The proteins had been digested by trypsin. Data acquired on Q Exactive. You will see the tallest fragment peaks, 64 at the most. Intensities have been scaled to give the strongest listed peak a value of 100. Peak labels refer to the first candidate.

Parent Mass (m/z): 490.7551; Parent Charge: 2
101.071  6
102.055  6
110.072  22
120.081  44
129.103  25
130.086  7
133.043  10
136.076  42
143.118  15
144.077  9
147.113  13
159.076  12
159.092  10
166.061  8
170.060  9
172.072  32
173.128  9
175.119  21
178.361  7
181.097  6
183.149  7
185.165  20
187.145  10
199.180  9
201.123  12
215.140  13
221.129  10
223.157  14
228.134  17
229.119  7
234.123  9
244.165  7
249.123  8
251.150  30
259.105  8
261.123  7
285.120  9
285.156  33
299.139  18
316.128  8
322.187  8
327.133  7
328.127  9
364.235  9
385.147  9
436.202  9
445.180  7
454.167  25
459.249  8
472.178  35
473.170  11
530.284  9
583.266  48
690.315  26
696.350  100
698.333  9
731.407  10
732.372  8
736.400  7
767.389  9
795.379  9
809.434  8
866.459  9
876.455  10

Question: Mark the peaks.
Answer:
y5 696.350
y4 583.266
immonium F 120.081
b3 285.156
b2 172.072
y1 175.119
immonium C(cam) 133.043
y7 866.459
a2 144.077
y3 436.202
y6 809.434

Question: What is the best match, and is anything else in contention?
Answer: NGILFC[Carbamidomethyl]TR
Confidence: 99%

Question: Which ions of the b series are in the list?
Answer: b2 and b3.

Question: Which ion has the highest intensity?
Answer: m/z 696.350: y5, the last 5 residues (LFCTR), charge 1+.

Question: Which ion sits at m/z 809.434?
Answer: What appears at m/z 809.434 is y6, namely the last 6 residues (ILFCTR), charge 1+.